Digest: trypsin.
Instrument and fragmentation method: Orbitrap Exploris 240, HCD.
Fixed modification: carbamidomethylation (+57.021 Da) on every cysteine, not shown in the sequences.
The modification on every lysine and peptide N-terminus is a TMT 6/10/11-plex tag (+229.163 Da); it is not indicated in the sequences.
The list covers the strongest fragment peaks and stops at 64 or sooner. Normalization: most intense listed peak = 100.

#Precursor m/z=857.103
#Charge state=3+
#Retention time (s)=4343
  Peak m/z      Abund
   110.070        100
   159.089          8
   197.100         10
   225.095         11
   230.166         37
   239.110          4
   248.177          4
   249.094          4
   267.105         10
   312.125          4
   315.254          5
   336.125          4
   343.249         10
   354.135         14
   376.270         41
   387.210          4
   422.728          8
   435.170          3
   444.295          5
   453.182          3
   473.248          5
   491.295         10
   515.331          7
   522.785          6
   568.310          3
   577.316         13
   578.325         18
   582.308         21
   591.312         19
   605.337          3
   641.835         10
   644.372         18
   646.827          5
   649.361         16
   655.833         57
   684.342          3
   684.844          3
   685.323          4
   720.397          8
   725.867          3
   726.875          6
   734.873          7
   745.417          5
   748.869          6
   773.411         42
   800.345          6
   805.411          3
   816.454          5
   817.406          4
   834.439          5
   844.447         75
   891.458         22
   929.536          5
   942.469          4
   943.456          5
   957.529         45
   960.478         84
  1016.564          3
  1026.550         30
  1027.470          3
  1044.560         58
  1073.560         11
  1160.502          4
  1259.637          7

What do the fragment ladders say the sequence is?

For precursor m/z 857.103 and charge 3+: neutral mass 2568.287 Da.

y ladder (C-terminus first), start = water + proton (19.018):
y1 376.270: +357.252 = K(+229.16)
y2 491.295: +115.025 = D
y3 578.325: +87.030 = S
y4 649.361: +71.036 = A
y5 720.397: +71.036 = A
y6 834.439: +114.042 = N
y7 891.458: +57.019 = G
y8 960.478: +69.020 = S(-18.01)
y9 1073.560: +113.082 = L/I
y10 1259.637: +186.077 = W
MH+ minus the last y ion: 1309.66 = a gap, left open

From the N-terminus, the b series, with one proton (1.007) as its origin:
b1 343.249: +342.242 = L/I with the terminal +229.16
b2 444.295: +101.046 = T
b3 515.331: +71.036 = A
b4 644.372: +129.041 = E
b5 773.411: +129.039 = E
b6 844.447: +71.036 = A
b7 957.529: +113.082 = L/I
b8 1044.560: +87.031 = S

Given the precursor mass, the b ion at 1044.560 and the y ion at 1259.637 break bonds that are 266.10 apart: tentatively E + H, order unknown

These steps get as far as LTAEEALS[266.10]WLS(-18.01)GNAASDK, leaving the gaps open. L = Leu or Ile.

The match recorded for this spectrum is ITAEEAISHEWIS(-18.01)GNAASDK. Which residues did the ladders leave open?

- HE: calculated 266.102, observed 266.10
Whole peptide: calculated 2568.323 Da, measured 2568.287.

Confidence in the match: 90%
Peak identities:
110.070: immonium H
159.089: immonium W
197.100: internal SH-CO
225.095: internal SH
230.166: tag ion
239.110: internal HE-CO
249.094: internal HE-H2O
267.105: internal HE
312.125: internal S(-18.01)GNA
315.254: a1
336.125: internal SHE-H2O
343.249: b1
354.135: internal SHE
376.270: y1
435.170: internal HEW-H2O
444.295: b2
453.182: internal HEW
491.295: y2
515.331: b3
578.325: y3
582.308: b9-H2O(2+)
591.312: b9(2+)
644.372: b4
646.827: b10-H2O(2+)
649.361: y4
655.833: b10(2+)
720.397: y5
745.417: a5
748.869: b11(2+)
773.411: b5
805.411: b12(2+)
816.454: a6
817.406: y6-NH3
834.439: y6
844.447: b6
891.458: y7
929.536: a7
942.469: y8-H2O
943.456: y8-NH3
957.529: b7
960.478: y8
1016.564: a8
1026.550: b8-H2O
1044.560: b8
1073.560: y9
1259.637: y10